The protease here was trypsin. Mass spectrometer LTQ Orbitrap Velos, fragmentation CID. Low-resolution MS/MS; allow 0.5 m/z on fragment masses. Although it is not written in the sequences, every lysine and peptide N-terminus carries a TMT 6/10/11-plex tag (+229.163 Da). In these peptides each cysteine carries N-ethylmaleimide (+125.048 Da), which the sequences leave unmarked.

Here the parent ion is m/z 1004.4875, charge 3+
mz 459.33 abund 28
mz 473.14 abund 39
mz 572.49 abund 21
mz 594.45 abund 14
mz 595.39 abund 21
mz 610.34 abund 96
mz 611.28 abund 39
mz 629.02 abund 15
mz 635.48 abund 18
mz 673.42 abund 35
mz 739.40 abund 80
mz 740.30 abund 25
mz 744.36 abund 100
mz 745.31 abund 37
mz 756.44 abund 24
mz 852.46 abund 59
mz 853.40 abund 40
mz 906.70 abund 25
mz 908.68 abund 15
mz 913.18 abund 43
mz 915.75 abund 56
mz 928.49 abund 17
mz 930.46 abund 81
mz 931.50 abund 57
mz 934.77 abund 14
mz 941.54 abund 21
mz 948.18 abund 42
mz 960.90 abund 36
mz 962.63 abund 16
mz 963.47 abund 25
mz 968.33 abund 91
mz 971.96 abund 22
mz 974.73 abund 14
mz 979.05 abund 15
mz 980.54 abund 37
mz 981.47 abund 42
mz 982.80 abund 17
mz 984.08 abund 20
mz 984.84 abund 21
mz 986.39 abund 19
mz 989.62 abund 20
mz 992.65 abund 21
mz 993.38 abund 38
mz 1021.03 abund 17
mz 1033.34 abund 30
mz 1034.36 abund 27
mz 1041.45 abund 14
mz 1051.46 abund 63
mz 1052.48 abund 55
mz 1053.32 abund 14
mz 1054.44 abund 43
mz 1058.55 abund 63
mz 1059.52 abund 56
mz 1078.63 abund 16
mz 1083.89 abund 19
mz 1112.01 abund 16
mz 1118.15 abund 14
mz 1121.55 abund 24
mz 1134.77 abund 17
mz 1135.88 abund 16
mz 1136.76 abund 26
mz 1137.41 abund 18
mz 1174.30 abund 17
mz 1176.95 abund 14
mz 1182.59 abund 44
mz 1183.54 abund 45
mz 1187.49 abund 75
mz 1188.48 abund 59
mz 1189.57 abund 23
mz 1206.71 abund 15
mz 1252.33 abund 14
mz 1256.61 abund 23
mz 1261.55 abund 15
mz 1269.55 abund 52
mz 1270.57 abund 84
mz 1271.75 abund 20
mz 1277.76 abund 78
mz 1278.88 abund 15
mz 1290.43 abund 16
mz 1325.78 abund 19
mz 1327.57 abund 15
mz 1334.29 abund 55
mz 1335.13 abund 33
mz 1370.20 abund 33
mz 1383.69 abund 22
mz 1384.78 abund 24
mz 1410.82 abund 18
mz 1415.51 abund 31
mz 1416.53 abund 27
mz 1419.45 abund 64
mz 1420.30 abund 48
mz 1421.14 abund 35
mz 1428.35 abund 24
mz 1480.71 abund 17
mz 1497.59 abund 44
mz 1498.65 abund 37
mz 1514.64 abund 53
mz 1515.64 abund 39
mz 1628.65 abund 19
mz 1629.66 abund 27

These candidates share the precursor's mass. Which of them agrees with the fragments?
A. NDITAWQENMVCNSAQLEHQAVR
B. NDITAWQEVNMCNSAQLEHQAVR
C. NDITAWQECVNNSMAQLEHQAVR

Answer: C
In terms of matched b and y ions, the counts are 21 for A, 21 for B and 27 for C.

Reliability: confident
Annotated peaks:
459.33 → b2
473.14 → y4
610.34 → y5
611.28 → y5 13C
635.48 → y11++
673.42 → b4
739.40 → y6
740.30 → y6 13C
744.36 → b5
745.31 → b5 13C
852.46 → y7
853.40 → y7 13C
913.18 → y15++
915.75 → b13++
930.46 → b6
931.50 → b6 13C
963.47 → y8-NH3
971.96 → b14-H2O++
980.54 → y8
1041.45 → y17++ or b7-NH3
1051.46 → y9
1058.55 → b7
1134.77 → y18++
1182.59 → y10
1187.49 → b8
1188.48 → b8 13C
1269.55 → y11
1270.57 → b19++
1334.29 → b20++
1383.69 → y12
1415.51 → b9
1416.53 → b9 13C
1419.45 → b22++
1497.59 → y13
1498.65 → y13 13C
1514.64 → b10
1515.64 → b10 13C
1628.65 → b11